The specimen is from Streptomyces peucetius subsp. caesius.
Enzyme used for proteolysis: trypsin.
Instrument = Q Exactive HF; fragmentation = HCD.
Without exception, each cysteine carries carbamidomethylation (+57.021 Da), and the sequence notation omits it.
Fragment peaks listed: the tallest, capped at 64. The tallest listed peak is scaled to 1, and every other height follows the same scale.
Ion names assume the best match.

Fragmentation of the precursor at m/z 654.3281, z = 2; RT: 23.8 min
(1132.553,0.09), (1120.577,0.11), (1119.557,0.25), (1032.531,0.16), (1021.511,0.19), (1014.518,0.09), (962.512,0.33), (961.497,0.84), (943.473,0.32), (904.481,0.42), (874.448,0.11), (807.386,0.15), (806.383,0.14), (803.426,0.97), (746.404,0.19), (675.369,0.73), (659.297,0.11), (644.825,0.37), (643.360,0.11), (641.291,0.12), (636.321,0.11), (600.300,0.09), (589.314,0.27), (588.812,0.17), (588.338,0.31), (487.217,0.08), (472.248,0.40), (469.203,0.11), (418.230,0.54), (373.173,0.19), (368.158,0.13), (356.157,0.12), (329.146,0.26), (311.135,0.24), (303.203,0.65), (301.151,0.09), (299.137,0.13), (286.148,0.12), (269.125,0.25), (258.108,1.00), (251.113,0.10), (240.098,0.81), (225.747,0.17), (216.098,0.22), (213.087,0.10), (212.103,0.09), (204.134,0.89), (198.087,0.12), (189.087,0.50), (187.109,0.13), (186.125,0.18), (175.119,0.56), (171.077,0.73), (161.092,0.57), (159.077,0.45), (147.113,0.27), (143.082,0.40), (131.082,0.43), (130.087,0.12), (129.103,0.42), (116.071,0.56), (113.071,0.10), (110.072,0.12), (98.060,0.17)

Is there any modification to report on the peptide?
Negative.

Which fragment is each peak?
147.113 -> y1 +K, 204.134 -> y2 +G, 303.203 -> y3 +V, 418.230 -> y4 +D, 588.338 -> y6 +GI, 675.369 -> y7 +S, 746.404 -> y8 +A, 803.426 -> y9 +G, 904.481 -> y10 +T, 961.497 -> y11 +G, 1032.531 -> y12 +A, 1119.557 -> y13 +S, 189.087 -> b2 +ST, 129.103 -> y1-H2O, 130.087 -> y1-NH3, 186.125 -> y2-H2O, 187.109 -> y2-NH3, 472.248 -> y11-H2O^2+, 1014.518 -> y12-H2O, 171.077 -> b2-H2O, 258.108 -> b3-H2O, 329.146 -> b4-H2O, 487.217 -> b6-H2O, 161.092 -> a2, 131.082 -> SA-CO internal, 159.077 -> SA internal, 198.087 -> SAG-H2O internal, 216.098 -> SAG internal, 373.173 -> SGID internal

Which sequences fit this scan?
{"STSAGTGASGIDVGK": 0.99}

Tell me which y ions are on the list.
y1, y2, y3, y4, y6, y7, y8, y9, y10, y11, y12 and y13.

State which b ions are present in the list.
b2.

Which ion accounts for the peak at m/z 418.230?
The peak at m/z 418.230 is y4: the last 4 residues (DVGK), charge 1+.

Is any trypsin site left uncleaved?
The peptide contains none.